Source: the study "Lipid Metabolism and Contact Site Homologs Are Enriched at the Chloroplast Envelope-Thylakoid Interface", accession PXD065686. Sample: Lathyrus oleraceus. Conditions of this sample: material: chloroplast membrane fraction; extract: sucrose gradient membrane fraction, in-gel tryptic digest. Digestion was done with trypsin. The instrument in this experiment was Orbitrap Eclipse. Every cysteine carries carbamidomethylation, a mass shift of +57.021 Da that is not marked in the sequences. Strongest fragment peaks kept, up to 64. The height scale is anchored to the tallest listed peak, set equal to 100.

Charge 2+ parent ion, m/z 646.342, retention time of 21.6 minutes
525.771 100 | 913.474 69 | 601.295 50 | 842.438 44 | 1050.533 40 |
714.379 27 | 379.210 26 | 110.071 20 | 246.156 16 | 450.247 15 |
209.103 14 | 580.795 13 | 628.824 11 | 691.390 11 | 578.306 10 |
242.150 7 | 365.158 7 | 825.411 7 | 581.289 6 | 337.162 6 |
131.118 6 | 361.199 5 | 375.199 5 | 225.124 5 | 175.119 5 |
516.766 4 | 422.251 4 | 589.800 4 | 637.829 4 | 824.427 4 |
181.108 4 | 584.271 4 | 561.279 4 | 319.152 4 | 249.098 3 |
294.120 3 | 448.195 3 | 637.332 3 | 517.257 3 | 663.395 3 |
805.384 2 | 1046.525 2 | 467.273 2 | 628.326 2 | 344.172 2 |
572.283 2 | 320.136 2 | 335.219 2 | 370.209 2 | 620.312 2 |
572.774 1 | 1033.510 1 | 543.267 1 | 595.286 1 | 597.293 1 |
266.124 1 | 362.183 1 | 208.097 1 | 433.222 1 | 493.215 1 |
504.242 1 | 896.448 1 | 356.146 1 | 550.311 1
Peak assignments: 175.119 = y1 +R | 246.156 = y2 +A | 375.199 = y3 +E | 504.242 = y4 +E | 601.295 = y5 +P | 714.379 = y6 +L | 842.438 = y7 +Q | 913.474 = y8 +A | 1050.533 = y9 +H | 525.771 = y9++ | 589.800 = y10++ +Q | 242.150 = b2 +LQ | 379.210 = b3 +H | 450.247 = b4 +A | 578.306 = b5 +Q | 691.390 = b6 +L | 1046.525 = b9 +PEE | 584.271 = y5-NH3 | 824.427 = y7-H2O | 825.411 = y7-NH3 | 896.448 = y8-NH3 | 1033.510 = y9-NH3 | 516.766 = y9-H2O++ | 517.257 = y9-NH3++ | 580.795 = y10-H2O++ | 581.289 = y10-NH3++ | 225.124 = b2-NH3 | 361.199 = b3-H2O | 362.183 = b3-NH3 | 433.222 = b4-NH3 | 561.279 = b5-NH3 | 422.251 = a4 | 550.311 = a5 | 663.395 = a6 | 637.332 = p-H2O++ | 637.829 = p-NH3++ | 181.108 = HA-CO internal | 209.103 = HA internal | 266.124 = QH internal | 337.162 = QHA internal | 356.146 = PEE internal | 110.071 = imm(H)
ID: LQHAQLPEEAR
Estimated confidence: confident
PTMs: none; Molecular formula: C55H90N18O18; Explained intensity: 90%; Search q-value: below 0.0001; Residues the ladder does not order: none